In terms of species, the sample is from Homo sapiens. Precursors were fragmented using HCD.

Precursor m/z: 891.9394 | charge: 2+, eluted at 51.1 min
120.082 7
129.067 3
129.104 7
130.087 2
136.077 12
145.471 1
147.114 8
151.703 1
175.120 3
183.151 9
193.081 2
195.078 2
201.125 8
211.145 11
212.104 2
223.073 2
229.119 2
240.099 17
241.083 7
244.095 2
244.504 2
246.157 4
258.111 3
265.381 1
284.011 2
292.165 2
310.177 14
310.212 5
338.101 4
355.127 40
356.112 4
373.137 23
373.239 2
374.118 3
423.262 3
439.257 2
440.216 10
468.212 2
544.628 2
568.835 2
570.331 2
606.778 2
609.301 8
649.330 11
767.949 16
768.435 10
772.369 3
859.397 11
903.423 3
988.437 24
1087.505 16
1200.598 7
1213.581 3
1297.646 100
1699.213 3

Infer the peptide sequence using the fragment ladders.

The neutral mass is 1781.864 Da for the 2+ precursor at m/z 891.9394.

y series, read from the C-terminus, beginning at water plus a proton (19.018):
y1 175.120: +156.102 = R
y2 246.157: +71.037 = A
y(n) 609.301: +363.144 = an unassigned stretch
y(n) 772.369: +163.068 = Y
y(n) 859.397: +87.028 = S
y(n) 988.437: +129.040 = E
y(n) 1087.505: +99.068 = V
y(n) 1200.598: +113.093 = L/I
y(n) 1297.646: +97.048 = P
Interval from the last y ion to the full peptide (MH+): 485.23 = an unassigned stretch

b ions, from the N-terminus, starting at a proton (1.007):
b2 258.111: +257.104 = tentatively A + W, or E + Q, order unknown
b3 373.137: +115.026 = D

The complement of y 1297.646 lies 113.10 from b 373.137: L/I

These singly charged ions give only part of the sequence: <257.104>DLPLVESY<363.144>AR. Mass does not tell L from I, so L stands for either.

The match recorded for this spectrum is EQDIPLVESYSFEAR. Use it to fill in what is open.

Gap 257.104 -> EQ (257.101)
Gap 363.144 -> SFE (363.143)
Its calculated mass is 1781.847 Da, and the precursor gives 1781.864.

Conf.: near certain, 99%
Interpreted peaks:
* 175.12 = y1
* 246.16 = y2
* 609.30 = y5
* 772.37 = y6
* 859.40 = y7
* 988.44 = y8
* 1087.51 = y9
* 1200.60 = y10
* 1297.65 = y11
* 649.33 = y11^2
* 258.11 = b2
* 373.14 = b3
* 240.10 = b2-H2O
* 241.08 = b2-NH3
* 355.13 = b3-H2O
* 356.11 = b3-NH3
* 468.21 = b4-H2O
* 183.15 = int IP-CO
* 201.13 = int DI-CO
* 211.15 = int IP
* 229.12 = int DI
* 244.10 = int QD
* 310.21 = int PLV
* 439.26 = int DIPL
* 120.08 = immonium F
* 136.08 = immonium Y